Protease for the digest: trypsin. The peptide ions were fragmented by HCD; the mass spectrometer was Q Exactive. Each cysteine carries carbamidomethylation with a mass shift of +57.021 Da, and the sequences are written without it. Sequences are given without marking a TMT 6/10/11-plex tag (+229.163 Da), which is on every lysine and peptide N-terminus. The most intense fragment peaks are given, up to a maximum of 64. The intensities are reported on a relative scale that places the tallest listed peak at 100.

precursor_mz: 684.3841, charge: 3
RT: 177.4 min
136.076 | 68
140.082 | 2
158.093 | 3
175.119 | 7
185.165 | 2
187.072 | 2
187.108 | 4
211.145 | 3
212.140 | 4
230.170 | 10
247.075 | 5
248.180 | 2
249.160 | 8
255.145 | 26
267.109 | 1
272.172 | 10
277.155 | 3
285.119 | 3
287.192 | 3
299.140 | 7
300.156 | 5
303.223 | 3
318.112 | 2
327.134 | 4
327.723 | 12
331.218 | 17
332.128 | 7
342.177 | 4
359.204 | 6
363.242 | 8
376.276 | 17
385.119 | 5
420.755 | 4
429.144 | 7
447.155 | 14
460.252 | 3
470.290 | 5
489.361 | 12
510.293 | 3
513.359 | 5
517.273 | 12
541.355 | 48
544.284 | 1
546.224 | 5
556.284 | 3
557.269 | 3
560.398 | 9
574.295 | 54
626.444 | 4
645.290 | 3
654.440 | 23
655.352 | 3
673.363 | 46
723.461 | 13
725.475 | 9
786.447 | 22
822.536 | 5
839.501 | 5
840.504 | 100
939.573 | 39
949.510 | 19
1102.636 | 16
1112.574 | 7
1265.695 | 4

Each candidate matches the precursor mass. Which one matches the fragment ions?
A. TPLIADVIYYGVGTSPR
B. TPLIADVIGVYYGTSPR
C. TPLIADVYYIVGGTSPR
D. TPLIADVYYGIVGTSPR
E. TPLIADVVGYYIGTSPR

Answer: C

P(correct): 99%
Ion assignments: 136.076 = imm(Y), 158.093 = y_1-17, 175.119 = y_1, 187.072 = int(AD), 211.145 = int(PL), 230.170 = cleaved tag, 249.160 = int(YI-28), 255.145 = y_2-17, 272.172 = y_2, 277.155 = int(YI), 299.140 = int(YY-28), 300.156 = int(IAD), 303.223 = a_1, 327.134 = int(YY), 331.218 = b_1, 342.177 = y_3-17, 359.204 = y_3, 460.252 = y_4, 510.293 = int(PLIAD), 513.359 = a_3, 517.273 = y_5, 541.355 = b_3, 556.284 = y_6-18, 557.269 = y_6-17, 574.295 = y_6, 626.444 = a_4, 654.440 = b_4, 655.352 = y_7-18, 673.363 = y_7, 725.475 = b_5, 786.447 = y_8, 840.504 = b_6, 939.573 = b_7, 949.510 = y_9, 1102.636 = b_8, 1112.574 = y_10, 1265.695 = b_9